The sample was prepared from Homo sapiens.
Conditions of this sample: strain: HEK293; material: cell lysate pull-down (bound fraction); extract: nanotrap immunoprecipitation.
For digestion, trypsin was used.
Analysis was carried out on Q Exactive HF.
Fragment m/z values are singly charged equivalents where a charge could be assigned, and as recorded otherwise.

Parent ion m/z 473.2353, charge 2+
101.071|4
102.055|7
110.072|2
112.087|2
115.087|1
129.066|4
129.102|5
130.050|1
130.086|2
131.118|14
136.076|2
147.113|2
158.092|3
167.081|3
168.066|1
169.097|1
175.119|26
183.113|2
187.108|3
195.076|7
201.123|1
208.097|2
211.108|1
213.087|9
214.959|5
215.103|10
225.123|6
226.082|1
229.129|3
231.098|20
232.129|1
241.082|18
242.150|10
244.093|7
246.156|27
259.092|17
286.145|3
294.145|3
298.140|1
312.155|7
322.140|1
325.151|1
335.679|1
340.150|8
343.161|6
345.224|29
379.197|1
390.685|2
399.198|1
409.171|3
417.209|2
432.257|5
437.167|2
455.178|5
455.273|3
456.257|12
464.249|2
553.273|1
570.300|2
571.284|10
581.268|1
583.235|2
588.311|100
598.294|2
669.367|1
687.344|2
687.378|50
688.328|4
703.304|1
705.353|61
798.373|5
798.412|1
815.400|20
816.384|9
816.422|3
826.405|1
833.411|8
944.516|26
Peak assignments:
- immonium Q, 101.071
- a(1), 102.055
- immonium R-NH3, 112.087
- y(1)-NH3, 158.092
- y(1), 175.119
- internal-VD-CO, 187.108
- internal-VD, 215.103
- y(2)-NH3, 229.129
- a(2), 231.098
- b(2)-H2O, 241.082
- internal-DQ, 244.093
- y(2), 246.156
- b(2), 259.092
- y(5)-NH3^2+, 286.145
- y(6)-NH3^2+, 335.679
- b(3)-H2O, 340.150
- internal-VDQ, 343.161
- y(3), 345.224
- b(4)-H2O, 455.178
- y(4)-H2O, 455.273
- y(4)-NH3, 456.257
- y(5)-H2O, 570.300
- y(5)-NH3, 571.284
- b(5)-H2O, 583.235
- y(5), 588.311
- y(6)-H2O, 669.367
- y(6), 687.378
- y(7)-H2O, 798.412
- y(7), 816.422
Interpretation: EEVDQVAR
Probability correct: 0.99
Error: -0.3 ppm
Matched intensity: 60%
Cleavages seen: 6 of 7
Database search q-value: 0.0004
Source protein: Protein SCO1 homolog, mitochondrial (SCO1, O75880)
Organism: Homo sapiens
Neutral mass: 944.456 Da
Order not shown by the fragments: D4-Q5